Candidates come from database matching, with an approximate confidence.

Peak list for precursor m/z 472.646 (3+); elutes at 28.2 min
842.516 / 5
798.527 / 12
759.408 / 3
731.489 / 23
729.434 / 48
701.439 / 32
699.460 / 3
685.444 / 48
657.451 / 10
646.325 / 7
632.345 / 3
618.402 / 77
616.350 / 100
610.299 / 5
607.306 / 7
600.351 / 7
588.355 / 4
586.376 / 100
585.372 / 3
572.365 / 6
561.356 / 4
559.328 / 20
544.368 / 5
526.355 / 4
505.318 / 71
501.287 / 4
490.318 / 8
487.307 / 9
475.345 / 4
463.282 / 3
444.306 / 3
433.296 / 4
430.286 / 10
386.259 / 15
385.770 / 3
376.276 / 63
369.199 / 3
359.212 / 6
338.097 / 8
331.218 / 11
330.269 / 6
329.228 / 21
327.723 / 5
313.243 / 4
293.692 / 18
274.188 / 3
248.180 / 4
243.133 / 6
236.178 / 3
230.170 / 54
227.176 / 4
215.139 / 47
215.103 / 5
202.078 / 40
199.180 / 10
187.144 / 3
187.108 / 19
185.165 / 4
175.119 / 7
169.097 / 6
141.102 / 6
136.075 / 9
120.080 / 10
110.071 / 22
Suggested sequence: LK(tmt)DVILEK(tmt)
ID confidence: confident, 99%
PTMs: a TMT 6/10/11-plex tag on K2 and a TMT 6/10/11-plex tag on K8 | Molecular formula: C60[13C]8H120N12[15N]2O17 | Intensity explained: 46% | Backbone bonds with an ion: 6 of 7 | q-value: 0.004 | Measured neutral mass: 1414.916 Da | Order taken from the database: L1-K2
Peak identities: 376.276 y1, 505.318 y2, 618.402 y3, 731.489 y4, 236.178 b2^2, 586.376 b3, 293.692 b3^2, 685.444 b4, 798.527 b5, 487.307 y2-H2O, 227.176 b2-H2O^2, 657.451 a4, 230.170 whole tag

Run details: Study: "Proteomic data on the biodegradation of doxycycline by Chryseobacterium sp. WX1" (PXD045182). Sample from Chryseobacterium sp. P567. A doxycycline-degrading bacterium, Chryseobacterium sp. WX1, was studied to understand the molecular basis of doxycycline degradation. Cells were grown in triplicate in degradation medium with or without doxycycline (50 mg/L) for 24 h, and proteomes were compared by TMT-labelled quantitative proteomics, with the pooled TMT sample fractionated into 14 runs. Sample conditions: strain: WX1; material: cells; time: 24 h; medium: doxycycline degradation medium. Peptides were generated by digestion with trypsin. MS instrument: Orbitrap Exploris 480 | fragmentation: HCD.